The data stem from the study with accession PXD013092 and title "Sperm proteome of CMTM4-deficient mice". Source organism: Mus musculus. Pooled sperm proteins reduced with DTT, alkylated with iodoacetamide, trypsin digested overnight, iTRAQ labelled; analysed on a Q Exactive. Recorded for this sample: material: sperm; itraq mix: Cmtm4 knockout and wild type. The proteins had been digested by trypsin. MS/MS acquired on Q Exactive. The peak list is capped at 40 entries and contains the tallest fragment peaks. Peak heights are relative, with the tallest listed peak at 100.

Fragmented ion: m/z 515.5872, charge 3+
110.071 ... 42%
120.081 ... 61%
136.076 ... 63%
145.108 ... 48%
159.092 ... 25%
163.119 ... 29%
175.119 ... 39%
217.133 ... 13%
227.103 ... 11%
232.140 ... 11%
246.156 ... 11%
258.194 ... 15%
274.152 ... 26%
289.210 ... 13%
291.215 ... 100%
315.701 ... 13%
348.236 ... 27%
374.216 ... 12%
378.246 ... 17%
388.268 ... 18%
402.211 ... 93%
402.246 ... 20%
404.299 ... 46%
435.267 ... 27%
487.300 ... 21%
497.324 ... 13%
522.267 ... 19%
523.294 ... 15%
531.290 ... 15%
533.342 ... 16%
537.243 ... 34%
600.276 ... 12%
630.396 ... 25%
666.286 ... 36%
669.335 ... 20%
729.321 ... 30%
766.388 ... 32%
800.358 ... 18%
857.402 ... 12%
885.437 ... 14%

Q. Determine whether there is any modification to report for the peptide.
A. Yes. To be listed: an iTRAQ 4-plex tag on the N-terminus.

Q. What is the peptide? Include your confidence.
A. [iTRAQ4plex]-YGGDEIPFSPYR
How sure: 95%
Next best: [iTRAQ4plex]-YGGDEIPYSPFR, 5%

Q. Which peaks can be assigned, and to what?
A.
ion	m/z
imm. Y	136.076
imm. F	120.081
whole tag	145.108
y1	175.119
b5	666.286
b4	537.243
y6	766.388
y5	669.335
y4	522.267

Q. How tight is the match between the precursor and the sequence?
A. The calculated value is m/z 515.5882, and the resulting error is -2.0 ppm.

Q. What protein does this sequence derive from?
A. Filamin-A (Flna, Q8BTM8), residues 1622 to 1633.

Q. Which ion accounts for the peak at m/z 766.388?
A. The ion at m/z 766.388 is y6, corresponding to the last 6 residues (PFSPYR), charge 1+.

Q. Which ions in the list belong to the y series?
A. y1, y4, y5 and y6.